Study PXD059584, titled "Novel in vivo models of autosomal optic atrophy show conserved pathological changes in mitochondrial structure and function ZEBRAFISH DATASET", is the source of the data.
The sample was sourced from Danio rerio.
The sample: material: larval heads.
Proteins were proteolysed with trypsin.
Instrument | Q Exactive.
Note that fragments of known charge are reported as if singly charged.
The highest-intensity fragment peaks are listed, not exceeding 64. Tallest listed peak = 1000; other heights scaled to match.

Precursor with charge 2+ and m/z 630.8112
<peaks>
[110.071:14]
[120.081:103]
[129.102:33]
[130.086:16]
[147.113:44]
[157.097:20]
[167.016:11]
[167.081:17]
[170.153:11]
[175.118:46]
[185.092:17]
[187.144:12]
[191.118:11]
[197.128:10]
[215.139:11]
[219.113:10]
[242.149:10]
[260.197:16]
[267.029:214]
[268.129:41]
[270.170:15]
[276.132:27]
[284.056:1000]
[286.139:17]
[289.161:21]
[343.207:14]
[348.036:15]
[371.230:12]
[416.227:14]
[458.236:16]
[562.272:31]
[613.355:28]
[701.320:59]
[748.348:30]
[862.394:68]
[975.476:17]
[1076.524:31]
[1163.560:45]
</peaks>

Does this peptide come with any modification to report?
No, nothing to report.

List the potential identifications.
PSTINWSHYR
How sure: very high, 99%

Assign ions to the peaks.
- H immonium, 110.071
- a2, 157.097
- b2-H2O, 167.081
- y1, 175.118
- b2, 185.092
- b3-H2O, 268.129
- b3, 286.139
- y4, 562.272
- y5, 748.348
- y6, 862.394
- y7, 975.476
- y8, 1076.524
- y9, 1163.560

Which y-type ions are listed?
y1, y4, y5, y6, y7, y8 and y9.

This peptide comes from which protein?
ATP synthase subunit d, mitochondrial (atp5pd, Q6PC77), residues 49 to 58.